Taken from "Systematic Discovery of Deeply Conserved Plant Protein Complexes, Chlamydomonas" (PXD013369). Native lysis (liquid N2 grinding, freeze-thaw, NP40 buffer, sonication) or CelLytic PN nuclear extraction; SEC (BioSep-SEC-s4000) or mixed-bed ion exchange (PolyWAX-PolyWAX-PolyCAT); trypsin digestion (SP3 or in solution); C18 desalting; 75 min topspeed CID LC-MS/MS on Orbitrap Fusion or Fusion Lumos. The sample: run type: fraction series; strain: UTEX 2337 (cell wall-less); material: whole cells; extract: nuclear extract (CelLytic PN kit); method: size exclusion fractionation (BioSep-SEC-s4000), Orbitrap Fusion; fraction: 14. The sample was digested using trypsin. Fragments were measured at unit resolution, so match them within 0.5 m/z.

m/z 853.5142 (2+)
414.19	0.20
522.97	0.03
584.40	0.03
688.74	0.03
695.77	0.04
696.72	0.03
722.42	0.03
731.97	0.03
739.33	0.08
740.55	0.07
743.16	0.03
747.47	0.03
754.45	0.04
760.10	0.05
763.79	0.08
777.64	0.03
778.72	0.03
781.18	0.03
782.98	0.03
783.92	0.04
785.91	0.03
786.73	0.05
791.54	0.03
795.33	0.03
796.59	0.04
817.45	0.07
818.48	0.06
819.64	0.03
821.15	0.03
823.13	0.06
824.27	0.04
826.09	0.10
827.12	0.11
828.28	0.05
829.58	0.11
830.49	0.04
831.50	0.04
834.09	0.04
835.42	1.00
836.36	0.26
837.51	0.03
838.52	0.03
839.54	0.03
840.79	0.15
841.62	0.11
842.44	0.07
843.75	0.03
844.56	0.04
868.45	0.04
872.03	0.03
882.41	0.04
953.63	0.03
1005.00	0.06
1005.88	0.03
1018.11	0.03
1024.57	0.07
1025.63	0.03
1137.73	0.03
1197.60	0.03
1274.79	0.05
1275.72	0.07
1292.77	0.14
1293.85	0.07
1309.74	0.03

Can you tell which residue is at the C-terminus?
Lysine, written K.

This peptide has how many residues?
A total of 18 residues.

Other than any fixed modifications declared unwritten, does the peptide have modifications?
No.

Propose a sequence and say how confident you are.
* ILGLGDLGVNGLGIPIGK: 99%

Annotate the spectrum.
y4 414.19 | y6 584.40 | b8 739.33 | y8 754.45 | y9 868.45 | y11 1024.57 | y11 isotope 1025.63 | y12 1137.73 | b14-H2O 1274.79 | b14-NH3 1275.72 | b14 1292.77 | b14 isotope 1293.85 | y14 1309.74